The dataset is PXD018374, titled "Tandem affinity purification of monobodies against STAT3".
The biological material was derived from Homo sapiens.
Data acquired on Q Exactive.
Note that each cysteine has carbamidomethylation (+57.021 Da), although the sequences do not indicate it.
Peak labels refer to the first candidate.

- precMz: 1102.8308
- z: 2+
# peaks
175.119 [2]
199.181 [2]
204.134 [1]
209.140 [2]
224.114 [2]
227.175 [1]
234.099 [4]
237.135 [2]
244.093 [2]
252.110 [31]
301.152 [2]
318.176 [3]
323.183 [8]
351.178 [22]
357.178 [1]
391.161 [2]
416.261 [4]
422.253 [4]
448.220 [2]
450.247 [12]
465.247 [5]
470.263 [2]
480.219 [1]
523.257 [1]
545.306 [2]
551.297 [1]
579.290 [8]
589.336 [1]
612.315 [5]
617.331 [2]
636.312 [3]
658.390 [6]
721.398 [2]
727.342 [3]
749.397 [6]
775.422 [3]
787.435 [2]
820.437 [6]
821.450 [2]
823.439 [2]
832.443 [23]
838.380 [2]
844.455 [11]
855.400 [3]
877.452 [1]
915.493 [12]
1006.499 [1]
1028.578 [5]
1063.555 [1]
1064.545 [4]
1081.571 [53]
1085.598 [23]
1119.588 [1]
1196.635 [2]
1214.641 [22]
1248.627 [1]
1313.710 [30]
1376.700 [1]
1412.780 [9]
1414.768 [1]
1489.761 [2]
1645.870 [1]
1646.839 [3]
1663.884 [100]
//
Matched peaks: none
Likeliest peptide: no peptide assigned
Observed mass: 2203.647 Da